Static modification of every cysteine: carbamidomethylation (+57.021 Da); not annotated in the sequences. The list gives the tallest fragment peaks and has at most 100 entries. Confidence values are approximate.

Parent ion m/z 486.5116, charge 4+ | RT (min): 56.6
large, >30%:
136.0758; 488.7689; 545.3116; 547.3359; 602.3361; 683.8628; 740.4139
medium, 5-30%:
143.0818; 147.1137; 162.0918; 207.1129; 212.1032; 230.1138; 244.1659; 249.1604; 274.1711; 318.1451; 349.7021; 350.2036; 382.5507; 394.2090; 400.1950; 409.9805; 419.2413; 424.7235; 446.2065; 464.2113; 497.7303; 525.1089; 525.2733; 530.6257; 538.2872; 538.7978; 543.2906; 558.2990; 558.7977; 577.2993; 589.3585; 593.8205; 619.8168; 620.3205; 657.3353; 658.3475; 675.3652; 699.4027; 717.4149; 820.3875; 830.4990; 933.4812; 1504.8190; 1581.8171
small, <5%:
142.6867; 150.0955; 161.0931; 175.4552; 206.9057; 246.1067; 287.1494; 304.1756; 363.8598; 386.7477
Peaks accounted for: {"147.11": "y(1) +K", "244.17": "y(2) +P", "547.34": "y(4) +FR", "274.17": "y(4)^2", "488.77": "y(8)^2", "545.31": "y(9)^2 +L", "602.34": "y(10)^2 +N", "683.86": "y(11)^2 +Y", "740.41": "y(12)^2 +I", "464.21": "b(4)", "577.30": "b(5) +I", "593.82": "y(10)-17^2", "675.37": "y(11)-17^2", "318.15": "b(3)-18", "446.21": "b(4)-18", "207.11": "a(2)", "212.10": "internal TQ-18", "230.11": "internal TQ", "304.18": "internal FR", "136.08": "Y immonium"}
Peptide candidates:
  FSTQIYNLGRTDFRPK: 99%
Monoisotopic mass: 1942.0061 Da; Protein: Lysyl oxidase homolog 4 (LOXL4, Q96JB6); Location: 584-599; Taxon: Homo sapiens

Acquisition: Taxon: Homo sapiens. Conditions of this sample: strain: U2OS; extract: His10-SUMO-2 conjugate purification (denaturing). The sample was digested using trypsin. Fragmentation used: HCD.